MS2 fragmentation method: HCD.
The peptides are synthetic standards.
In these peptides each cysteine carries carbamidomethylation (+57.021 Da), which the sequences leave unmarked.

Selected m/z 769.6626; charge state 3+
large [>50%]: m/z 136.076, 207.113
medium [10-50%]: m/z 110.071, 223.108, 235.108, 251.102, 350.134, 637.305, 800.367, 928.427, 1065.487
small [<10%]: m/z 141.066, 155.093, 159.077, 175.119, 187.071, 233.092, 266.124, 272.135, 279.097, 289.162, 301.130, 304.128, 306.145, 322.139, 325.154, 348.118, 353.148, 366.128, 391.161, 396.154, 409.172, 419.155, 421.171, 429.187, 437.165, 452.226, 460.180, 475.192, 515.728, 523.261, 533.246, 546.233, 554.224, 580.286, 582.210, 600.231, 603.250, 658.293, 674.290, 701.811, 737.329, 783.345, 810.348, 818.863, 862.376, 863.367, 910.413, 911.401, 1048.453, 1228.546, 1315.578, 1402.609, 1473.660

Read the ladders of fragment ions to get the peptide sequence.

A precursor at m/z 769.6626 with charge 3+ means a neutral mass of 2305.966 Da.

Start at 19.018 (water plus a proton) and follow the y series from the C-terminus:
y1 175.119: +156.101 = R
y2 289.162: +114.043 = N
y3 452.226: +163.064 = Y
y4 523.261: +71.035 = A
y5 580.286: +57.025 = G
y6 637.305: +57.019 = G
y7 800.367: +163.062 = Y
y8 928.427: +128.060 = Q
y9 1065.487: +137.060 = H
y10 1228.546: +163.059 = Y
y11 1315.578: +87.032 = S
y12 1402.609: +87.031 = S
y13 1473.660: +71.051 = A
Mass difference, last y ion to MH+: 833.31 = a gap that this step does not resolve

The b series is read from the N-terminus and starts from a proton (1.007):
b2 235.108: +234.101 = possibly A + Y, or F + S, or H + P
b3 306.145: +71.037 = A
b4 421.171: +115.026 = D

Between the cleavages of b 421.171 and y 1473.660, by the precursor mass: 413.15 = a gap that this step does not resolve

These steps get as far as [gap 234.101]AD[gap 413.15]ASSYHQYGGAYNR, leaving the gaps open.

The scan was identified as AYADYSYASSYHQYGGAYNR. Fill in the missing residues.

AY accounts for the 234.101 gap (calc. 234.100).
YSY accounts for the 413.15 gap (calc. 413.159).
Calculated mass 2305.966 Da; observed 2305.966 Da.

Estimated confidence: 0.99
Assigned peaks: 110.07 = Imm-H, 136.08 = Imm-Y, 141.07 = AS-H2O internal, 159.08 = AS internal, 175.12 = y1, 187.07 = AD internal, 207.11 = a2, 223.11 = YS-CO internal, 233.09 = YS-H2O internal, 235.11 = b2, 251.10 = YS internal, 266.12 = HQ internal, 272.14 = y2-NH3, 279.10 = DY internal, 289.16 = y2, 301.13 = YH internal, 304.13 = SYA-H2O internal, 306.15 = b3, 322.14 = SYA internal, 348.12 = DYS-H2O internal, 350.13 = YAD internal, 366.13 = DYS internal, 409.17 = SYAS internal, 421.17 = b4, 429.19 = YHQ internal, 437.17 = ADYS internal, 452.23 = y3, 475.19 = SSYH internal, 523.26 = y4, 533.25 = y9(2+), 580.29 = y5, 637.31 = y6, 658.29 = y11(2+), 701.81 = y12(2+), 737.33 = y13(2+), 783.35 = y7-NH3, 800.37 = y7, 810.35 = y14-NH3(2+), 818.86 = y14(2+), 862.38 = y15(2+), 911.40 = y8-NH3, 928.43 = y8, 1048.45 = y9-NH3, 1065.49 = y9, 1228.55 = y10, 1315.58 = y11, 1402.61 = y12, 1473.66 = y13